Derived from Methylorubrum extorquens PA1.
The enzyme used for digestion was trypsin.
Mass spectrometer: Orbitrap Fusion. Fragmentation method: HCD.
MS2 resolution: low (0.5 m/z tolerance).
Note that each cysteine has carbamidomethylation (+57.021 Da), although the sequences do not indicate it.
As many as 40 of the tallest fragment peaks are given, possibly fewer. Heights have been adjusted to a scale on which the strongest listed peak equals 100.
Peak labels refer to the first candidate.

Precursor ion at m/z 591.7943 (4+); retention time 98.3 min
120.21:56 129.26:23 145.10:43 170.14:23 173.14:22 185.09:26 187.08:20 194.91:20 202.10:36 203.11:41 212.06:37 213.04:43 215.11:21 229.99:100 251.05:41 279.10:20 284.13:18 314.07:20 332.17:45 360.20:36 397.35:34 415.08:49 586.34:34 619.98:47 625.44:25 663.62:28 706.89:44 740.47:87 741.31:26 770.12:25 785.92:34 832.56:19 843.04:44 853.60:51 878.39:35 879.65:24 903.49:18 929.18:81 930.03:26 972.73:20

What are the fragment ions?
y2 284.13, y3 397.35, y5 625.44, y6 740.47, y7 853.60, y14++ 785.92, y15++ 843.04, y16++ 878.39, y17++ 929.18, y17+++ 619.98, y18+++ 663.62, b2 229.99, y1-H2O 129.26, a2 202.10, immonium F 120.21, y6 M+1 741.31

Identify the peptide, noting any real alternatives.
DNFMTADAAKEFGLIDDILHK
Confidence: 99%